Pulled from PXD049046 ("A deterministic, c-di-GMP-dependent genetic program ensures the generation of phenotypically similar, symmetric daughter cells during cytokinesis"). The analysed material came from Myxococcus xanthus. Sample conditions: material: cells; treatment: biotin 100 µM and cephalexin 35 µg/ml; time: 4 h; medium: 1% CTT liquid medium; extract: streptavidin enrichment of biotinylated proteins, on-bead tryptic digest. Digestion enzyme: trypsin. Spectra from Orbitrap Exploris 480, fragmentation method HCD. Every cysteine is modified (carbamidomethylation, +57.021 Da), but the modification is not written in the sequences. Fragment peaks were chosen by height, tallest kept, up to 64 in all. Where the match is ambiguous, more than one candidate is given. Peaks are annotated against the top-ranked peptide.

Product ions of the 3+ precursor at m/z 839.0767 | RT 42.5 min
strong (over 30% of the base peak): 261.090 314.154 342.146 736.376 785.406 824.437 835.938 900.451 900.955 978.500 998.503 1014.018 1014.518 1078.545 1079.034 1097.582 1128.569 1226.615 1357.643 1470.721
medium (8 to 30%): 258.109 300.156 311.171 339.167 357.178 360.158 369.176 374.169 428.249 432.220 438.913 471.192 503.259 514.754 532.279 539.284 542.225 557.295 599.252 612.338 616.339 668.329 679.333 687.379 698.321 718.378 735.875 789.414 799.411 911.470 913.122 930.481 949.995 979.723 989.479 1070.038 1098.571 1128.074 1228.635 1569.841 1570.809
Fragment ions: 432.220 is y3 +QER, 503.259 is y4 +A, 616.339 is y5 +L, 687.379 is y6 +A, 824.437 is y7 +H, 911.470 is y8 +S, 998.503 is y9 +S, 1097.582 is y10 +V, 1226.615 is y11 +E, 1357.643 is y12 +M, 679.333 is y12^2+, 1470.721 is y13 +I, 735.875 is y13^2+, 785.406 is y14^2+ +V, 835.938 is y15^2+ +T, 900.451 is y16^2+ +E, 949.995 is y17^2+ +V, 978.500 is y18^2+ +G, 1014.018 is y19^2+ +A, 1078.545 is y20^2+ +E, 1128.074 is y21^2+ +V, 261.090 is b2 +EM, 360.158 is b3 +V, 1070.038 is y20-NH3^2+, 342.146 is b3-H2O, 471.192 is b4-H2O, 542.225 is b5-H2O, 599.252 is b6-H2O, 698.321 is b7-H2O, 258.109 is QE internal, 300.156 is VEA internal, 357.178 is VEAG internal, 736.376 is y13^2+ M+1, 900.955 is y16^2+ M+1, 1014.518 is y19^2+ M+1, 1128.569 is y21^2+ M+1
Candidate: EMVEAGVETVIMEVSSHALAQER
Certainty: 0.99
Other candidates: -
Formula: C105H175N29O38S2; Calculated monoisotopic mass: 2514.2094 Da; Error: -0.5 ppm; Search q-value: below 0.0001; From protein: UDP-N-acetylmuramoyl-L-alanyl-D-glutamate--2,6-diaminopimelate ligase (murE, A0AAE6KUS8); Residues whose order the peaks leave open: E1-M2, Q21-R23